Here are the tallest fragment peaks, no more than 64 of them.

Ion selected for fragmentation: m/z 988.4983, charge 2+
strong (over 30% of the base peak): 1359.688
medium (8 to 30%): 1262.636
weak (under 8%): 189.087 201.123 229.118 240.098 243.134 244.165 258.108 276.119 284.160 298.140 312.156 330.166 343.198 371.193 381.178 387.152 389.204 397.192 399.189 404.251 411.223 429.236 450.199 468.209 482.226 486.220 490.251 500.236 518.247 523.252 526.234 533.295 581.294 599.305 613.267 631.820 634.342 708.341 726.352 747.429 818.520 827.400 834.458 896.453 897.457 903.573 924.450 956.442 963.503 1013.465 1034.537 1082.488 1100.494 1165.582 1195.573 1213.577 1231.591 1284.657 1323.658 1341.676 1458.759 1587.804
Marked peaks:
ion	m/z
y4	404.25
y5	533.30
y6	634.34
y7	747.43
y8	834.46
y9	963.50
y10	1034.54
y11	1165.58
y12	1262.64
y12++	631.82
y13	1359.69
y14	1458.76
y15	1587.80
b2	189.09
b3	276.12
b4	389.20
b5	518.25
y13-H2O	1341.68
b3-H2O	258.11
b4-H2O	371.19
b5-H2O	500.24
b6-H2O	599.31
b9-H2O	924.45
a5	490.25
SI internal	201.12
EV internal	229.12
IE internal	243.13
SIE-H2O internal	312.16
SIE internal	330.17
PPMA internal	397.19
SIEV internal	429.24
PPMAE internal	526.23
PPMAES internal	613.27
Top candidate: STSIEVPPMAESLTEGSLK
Conf.: near certain, 99%
Chemical formula: C84H142N20O32S | Calculated monoisotopic mass: 1974.9820 Da | Protein's organism: Saccharomyces cerevisiae | Measured neutral mass: 1974.982 Da

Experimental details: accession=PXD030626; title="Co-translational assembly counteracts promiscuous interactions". The biological source of the sample is Saccharomyces cerevisiae. Digestion: trypsin. Measured on Orbitrap Fusion Lumos. Fragment peaks have been charge-reduced to 1+ wherever their charge could be determined.